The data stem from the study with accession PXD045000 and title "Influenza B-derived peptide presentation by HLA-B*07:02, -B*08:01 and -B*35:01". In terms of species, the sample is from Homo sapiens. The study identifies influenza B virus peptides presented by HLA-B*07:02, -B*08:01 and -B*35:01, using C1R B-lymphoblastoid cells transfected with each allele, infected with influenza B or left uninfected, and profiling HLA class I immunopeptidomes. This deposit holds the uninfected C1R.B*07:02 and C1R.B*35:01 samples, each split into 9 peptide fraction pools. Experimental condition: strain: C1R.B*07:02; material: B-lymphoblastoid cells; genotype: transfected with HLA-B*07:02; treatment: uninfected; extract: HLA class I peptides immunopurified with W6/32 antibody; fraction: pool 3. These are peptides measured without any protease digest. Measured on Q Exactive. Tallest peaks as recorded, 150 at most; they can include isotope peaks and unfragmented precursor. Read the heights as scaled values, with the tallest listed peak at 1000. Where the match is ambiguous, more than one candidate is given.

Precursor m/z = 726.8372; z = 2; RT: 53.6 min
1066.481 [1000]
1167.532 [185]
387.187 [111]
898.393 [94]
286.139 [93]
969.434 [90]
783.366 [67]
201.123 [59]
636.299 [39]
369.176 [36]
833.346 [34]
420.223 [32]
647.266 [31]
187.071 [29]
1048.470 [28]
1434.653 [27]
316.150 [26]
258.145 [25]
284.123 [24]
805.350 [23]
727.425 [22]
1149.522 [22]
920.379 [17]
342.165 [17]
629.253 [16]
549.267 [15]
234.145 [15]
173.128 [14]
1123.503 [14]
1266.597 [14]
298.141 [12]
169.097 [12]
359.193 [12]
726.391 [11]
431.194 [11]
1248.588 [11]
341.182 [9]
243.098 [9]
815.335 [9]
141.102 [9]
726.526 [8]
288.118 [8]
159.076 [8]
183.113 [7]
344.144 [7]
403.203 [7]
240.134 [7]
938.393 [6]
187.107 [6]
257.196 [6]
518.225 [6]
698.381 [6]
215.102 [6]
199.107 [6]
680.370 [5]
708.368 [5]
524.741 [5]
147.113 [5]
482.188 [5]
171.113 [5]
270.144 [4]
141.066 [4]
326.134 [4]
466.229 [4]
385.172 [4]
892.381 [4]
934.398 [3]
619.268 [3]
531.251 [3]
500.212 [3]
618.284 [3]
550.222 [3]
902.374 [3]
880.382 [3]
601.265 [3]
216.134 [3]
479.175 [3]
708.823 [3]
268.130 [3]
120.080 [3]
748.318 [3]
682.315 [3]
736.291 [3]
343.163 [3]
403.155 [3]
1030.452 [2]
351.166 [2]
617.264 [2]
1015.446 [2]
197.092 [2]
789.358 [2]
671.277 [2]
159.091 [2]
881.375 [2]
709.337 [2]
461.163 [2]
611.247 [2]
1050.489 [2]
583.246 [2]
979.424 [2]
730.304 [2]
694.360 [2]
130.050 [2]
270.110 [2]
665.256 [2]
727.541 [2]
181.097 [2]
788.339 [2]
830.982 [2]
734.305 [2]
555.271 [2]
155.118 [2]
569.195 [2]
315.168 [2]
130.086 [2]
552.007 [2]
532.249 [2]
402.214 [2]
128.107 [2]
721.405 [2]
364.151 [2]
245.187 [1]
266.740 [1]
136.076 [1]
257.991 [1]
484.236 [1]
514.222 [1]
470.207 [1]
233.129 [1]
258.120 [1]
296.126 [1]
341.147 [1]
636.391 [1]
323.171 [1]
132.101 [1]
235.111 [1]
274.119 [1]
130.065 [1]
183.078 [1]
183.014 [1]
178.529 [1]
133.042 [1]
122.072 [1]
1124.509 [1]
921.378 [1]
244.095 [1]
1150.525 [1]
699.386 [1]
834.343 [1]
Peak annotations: 187.11 (y2), 258.15 (y3), 387.19 (y4), 484.24 (y5), 555.27 (y6), 258.12 (b2), 898.39 (b7), 969.43 (b8), 1066.48 (b9), 1266.60 (b11), 169.10 (y2-18), 240.13 (y3-18), 369.18 (y4-18), 466.23 (y5-18), 880.38 (b7-18), 1048.47 (b9-18), 1248.59 (b11-18), 159.09 (imm(W))
Candidate peptides:
* WAWPEVEAPEAPA (fair)
* SPTTPNSGSSGSFNL (speculative)
Different peptides fit this precursor.